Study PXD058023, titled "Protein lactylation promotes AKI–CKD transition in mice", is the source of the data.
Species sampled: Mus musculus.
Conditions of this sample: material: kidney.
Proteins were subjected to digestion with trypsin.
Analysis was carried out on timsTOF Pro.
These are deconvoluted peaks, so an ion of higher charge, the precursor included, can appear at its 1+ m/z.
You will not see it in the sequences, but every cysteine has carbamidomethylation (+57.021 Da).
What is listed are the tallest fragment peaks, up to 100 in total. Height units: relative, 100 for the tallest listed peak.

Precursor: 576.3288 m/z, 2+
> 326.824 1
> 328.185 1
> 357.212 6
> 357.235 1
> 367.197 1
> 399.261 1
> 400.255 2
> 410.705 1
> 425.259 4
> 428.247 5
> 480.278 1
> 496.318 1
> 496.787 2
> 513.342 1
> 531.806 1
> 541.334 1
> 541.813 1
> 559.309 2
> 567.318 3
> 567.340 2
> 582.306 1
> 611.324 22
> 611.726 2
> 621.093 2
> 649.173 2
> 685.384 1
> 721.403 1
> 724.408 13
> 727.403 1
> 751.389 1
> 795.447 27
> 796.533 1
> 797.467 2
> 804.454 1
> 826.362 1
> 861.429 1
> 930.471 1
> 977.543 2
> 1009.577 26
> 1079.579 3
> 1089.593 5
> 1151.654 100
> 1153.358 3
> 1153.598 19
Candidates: {"AAK[hydroxyisobutyryl]AIADHIR": "highly likely, 90%"}
Formula: C50H86N16O15
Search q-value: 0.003
Protein: Malate dehydrogenase, cytoplasmic (Mdh1, P14152)
Measured neutral mass: 1150.643 Da
Peptide ends: one end was not made by the enzyme
Fragment annotation:
- 357.212: b3
- 399.261: K[hydroxyisobutyryl]AI internal
- 400.255: a4
- 425.259: y3
- 428.247: b4
- 513.342: a5
- 531.806: y9-18^2
- 541.334: b5
- 567.318: precursor-18^2
- 611.324: y5
- 724.408: y6
- 727.403: b7
- 795.447: y7
- 977.543: b9
- 1009.577: y8
- 1151.654: precursor